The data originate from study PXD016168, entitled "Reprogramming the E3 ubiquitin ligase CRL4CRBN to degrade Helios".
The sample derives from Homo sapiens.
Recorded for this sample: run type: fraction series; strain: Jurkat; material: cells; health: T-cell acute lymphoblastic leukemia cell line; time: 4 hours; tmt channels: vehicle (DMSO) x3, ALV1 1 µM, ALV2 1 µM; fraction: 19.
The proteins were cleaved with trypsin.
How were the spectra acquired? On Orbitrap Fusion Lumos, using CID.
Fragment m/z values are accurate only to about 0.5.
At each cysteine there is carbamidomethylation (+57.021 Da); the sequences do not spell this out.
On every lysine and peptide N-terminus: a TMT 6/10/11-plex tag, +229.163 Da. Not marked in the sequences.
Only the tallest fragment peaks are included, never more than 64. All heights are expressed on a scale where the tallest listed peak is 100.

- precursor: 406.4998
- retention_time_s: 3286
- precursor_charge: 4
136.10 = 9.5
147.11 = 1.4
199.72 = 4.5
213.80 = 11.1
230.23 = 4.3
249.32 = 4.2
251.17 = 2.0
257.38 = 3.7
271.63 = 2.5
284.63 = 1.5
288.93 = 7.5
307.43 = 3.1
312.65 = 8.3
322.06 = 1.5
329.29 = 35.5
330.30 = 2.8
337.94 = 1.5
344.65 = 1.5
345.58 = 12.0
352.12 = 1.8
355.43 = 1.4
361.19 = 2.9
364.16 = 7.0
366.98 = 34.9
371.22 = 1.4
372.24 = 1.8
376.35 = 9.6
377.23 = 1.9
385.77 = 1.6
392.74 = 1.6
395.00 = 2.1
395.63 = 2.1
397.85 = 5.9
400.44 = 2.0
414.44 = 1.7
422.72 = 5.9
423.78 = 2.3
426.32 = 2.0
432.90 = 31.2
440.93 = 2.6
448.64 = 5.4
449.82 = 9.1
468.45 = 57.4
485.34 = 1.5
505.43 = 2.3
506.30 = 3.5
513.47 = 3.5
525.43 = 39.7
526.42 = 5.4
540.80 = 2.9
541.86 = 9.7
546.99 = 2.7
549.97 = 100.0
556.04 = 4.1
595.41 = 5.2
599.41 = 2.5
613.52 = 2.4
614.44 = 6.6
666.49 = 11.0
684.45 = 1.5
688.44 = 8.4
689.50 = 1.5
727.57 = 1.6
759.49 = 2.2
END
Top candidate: VPVYAHITHK (secure)
PTMs: only the fixed ones | Chemical formula: C71[13C]8H125N17[15N]2O17 | Mass error: -0.6 ppm | Share of listed intensity explained: 71% | Cleavages seen: 8 of 9 | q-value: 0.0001
Peak assignments:
136.10 → Y immonium
213.80 → b_2++
312.65 → y_6+++
329.29 → b_1
366.98 → y_7+++
376.35 → y_1
377.23 → y_1 13C
432.90 → y_5++
468.45 → y_6++
505.43 → b_7++
513.47 → y_2
525.43 → b_3
526.42 → b_3 13C
549.97 → y_7++
556.04 → b_8++
599.41 → y_8++
614.44 → y_3
688.44 → b_4
689.50 → b_4 13C
759.49 → b_5